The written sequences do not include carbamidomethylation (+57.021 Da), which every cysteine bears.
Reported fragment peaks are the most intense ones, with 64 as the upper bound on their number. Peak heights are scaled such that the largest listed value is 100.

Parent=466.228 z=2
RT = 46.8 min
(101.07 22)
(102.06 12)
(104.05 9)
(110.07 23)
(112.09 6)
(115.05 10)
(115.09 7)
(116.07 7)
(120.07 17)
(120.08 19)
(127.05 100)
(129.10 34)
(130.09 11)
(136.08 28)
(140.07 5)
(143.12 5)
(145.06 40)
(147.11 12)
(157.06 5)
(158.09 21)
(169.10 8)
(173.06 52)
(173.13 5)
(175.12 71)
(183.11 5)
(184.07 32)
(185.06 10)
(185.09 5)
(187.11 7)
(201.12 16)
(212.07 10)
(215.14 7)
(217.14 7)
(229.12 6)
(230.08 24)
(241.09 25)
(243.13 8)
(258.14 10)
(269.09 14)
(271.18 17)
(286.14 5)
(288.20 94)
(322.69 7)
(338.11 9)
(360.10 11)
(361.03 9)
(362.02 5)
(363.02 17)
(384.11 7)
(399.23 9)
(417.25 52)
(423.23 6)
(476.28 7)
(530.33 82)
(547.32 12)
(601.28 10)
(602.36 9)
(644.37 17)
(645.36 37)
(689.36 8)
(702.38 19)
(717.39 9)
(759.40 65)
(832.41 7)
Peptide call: GDGGDLEIR - very high
PTMs: none
Molecular formula: C37H62N12O16
Observed mass: 930.441 Da
Order not shown by the fragments: G1-D2
Annotated peaks:
175.12: y1
288.20: y2
417.25: y3
530.33: y4
645.36: y5
702.38: y6
759.40: y7
173.06: b2
230.08: b3
158.09: y1-NH3
271.18: y2-NH3
399.23: y3-H2O
212.07: b3-H2O
269.09: b4-H2O
384.11: b5-H2O
145.06: a2
115.05: internal GG
201.12: internal DL-CO
215.14: internal LE-CO
229.12: internal DL
243.13: internal LE
286.14: internal GDL
102.06: imm(E)
112.09: imm(R-NH3)

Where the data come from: Sample from Arabidopsis thaliana. The digesting enzyme was trypsin. Spectra were recorded on Q Exactive Plus using HCD fragmentation.